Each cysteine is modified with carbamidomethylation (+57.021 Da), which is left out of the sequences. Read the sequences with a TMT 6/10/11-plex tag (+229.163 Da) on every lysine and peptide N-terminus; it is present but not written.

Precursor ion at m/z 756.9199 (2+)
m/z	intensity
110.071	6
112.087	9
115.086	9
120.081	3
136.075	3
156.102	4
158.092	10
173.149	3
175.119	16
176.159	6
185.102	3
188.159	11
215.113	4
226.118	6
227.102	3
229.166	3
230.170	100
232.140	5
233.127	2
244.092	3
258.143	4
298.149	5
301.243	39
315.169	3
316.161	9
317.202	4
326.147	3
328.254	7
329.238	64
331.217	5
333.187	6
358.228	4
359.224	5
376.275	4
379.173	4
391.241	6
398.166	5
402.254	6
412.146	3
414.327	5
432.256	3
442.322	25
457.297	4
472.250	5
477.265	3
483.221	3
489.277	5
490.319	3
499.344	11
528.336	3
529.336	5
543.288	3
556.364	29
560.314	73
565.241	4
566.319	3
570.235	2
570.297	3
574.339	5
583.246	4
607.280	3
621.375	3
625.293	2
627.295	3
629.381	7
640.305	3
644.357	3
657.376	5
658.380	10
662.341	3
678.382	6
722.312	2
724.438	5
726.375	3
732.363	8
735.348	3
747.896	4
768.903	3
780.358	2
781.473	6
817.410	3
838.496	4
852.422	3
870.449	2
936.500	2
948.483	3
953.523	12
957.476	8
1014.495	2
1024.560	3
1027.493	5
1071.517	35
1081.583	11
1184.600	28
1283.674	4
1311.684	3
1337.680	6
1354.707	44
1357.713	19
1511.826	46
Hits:
  VIGGPQGDAGVTGR: high
Modifications: only the fixed ones; Chemical formula: C61[13C]4H110N19[15N]O21; Share of listed intensity explained: 61%; Bonds covered: 12 of 13; Protein: S-adenosylmethionine synthase isoform type-1 (Mat1a, Q91X83); Protein positions: 252-265; Order not fixed by the main ion series: P5-Q6
Ions assigned: 112.087 = imm R-NH3, 158.092 = y1-NH3+, 175.119 = y1+, 215.113 = y2-NH3+, 226.118 = internal PQ, 230.170 = whole tag, 232.140 = y2+, 244.092 = internal GDA, 258.143 = internal GVT, 301.243 = a1+, 315.169 = internal GVTG, 316.161 = y3-NH3+, 329.238 = b1+, 333.187 = y3+, 398.166 = internal PQGD, 414.327 = a2+, 432.256 = y4+, 442.322 = b2+, 472.250 = y5-NH3+, 489.277 = y5+, 499.344 = b3+, 543.288 = y6-NH3+, 556.364 = b4+, 560.314 = y6+, 732.363 = y8+, 781.473 = b6+, 838.496 = b7+, 936.500 = b8-NH3+, 953.523 = b8+, 957.476 = y10+, 1014.495 = y11+, 1024.560 = b9+, 1071.517 = y12+, 1081.583 = b10+, 1184.600 = y13+

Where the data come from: The sample derives from Mus musculus. Experimental condition: material: liver; mixed tmt channels: wild type and ob/ob liver. The proteins were cleaved with trypsin. Measurements were performed with Orbitrap Astral as the instrument. Multiply charged fragments may be listed at their singly charged m/z, since the data were charge-deconvoluted.